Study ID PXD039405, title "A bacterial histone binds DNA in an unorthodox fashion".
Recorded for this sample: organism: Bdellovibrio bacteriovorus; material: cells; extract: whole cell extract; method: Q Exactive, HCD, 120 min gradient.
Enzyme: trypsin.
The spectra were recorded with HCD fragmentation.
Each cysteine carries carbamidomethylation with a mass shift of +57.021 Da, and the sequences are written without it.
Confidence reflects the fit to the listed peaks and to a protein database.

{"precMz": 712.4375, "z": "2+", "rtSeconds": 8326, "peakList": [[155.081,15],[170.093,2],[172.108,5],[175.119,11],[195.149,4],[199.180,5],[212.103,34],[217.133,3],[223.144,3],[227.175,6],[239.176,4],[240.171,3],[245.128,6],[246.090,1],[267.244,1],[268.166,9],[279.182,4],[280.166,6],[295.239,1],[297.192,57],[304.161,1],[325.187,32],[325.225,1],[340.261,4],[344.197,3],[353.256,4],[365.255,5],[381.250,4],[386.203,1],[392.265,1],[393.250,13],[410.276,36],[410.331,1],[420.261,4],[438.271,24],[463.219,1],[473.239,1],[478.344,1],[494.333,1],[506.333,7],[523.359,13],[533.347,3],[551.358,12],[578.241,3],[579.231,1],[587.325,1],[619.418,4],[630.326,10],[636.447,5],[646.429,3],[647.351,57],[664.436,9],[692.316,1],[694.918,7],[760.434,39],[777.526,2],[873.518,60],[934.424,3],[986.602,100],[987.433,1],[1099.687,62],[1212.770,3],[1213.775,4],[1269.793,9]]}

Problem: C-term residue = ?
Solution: Arginine, i.e. R.

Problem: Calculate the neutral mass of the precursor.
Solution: Mass (neutral) 1422.860 Da, computed as (m/z − 1.00728) × 2.

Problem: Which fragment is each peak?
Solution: y_1+ +R 175.119, y_2+ +E 304.161, y_5+ +PFV 647.351, y_6+ +I 760.434, y_7+ +L 873.518, y_8+ +L 986.602, y_9+ +I 1099.687, y_10+ +L 1212.770, y_11+ +G 1269.793, b_2+ +GP 155.081, b_3+ +G 212.103, b_4+ +L 325.187, b_5+ +I 438.271, b_6+ +L 551.358, b_7+ +L 664.436, b_8+ +I 777.526, y_3-NH3+ 386.203, y_5-NH3+ 630.326, b_5-H2O+ 420.261, b_6-H2O+ 533.347, b_7-H2O+ 646.429, a_4+ 297.192, a_5+ 410.276, a_6+ 523.359, a_7+ 636.447, int. LI-CO 199.180, int. PF-CO 217.133, int. LI 227.175, int. PF 245.128, int. PGL 268.166, int. LIL 340.261, int. PFV 344.197, int. PGLI 381.250, int. PFVE 473.239, int. PGLIL 494.333, y_10+ iso1 1213.775

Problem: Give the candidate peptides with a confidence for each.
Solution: {"GPGLILLIPFVER": "99%"}

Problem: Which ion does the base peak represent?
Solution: At m/z 986.602: y_8+, corresponding to the last 8 residues (LLIPFVER), charge 1+.

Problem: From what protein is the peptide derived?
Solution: Band 7 domain-containing protein (B9G79_07685, A0A1Z3N7P0, Bdellovibrio bacteriovorus), residues 41 to 53; it is shared, with other genes numbering 1.

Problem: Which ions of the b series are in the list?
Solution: b2, b3, b4, b5, b6, b7 and b8.

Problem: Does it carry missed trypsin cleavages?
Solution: No missed sites.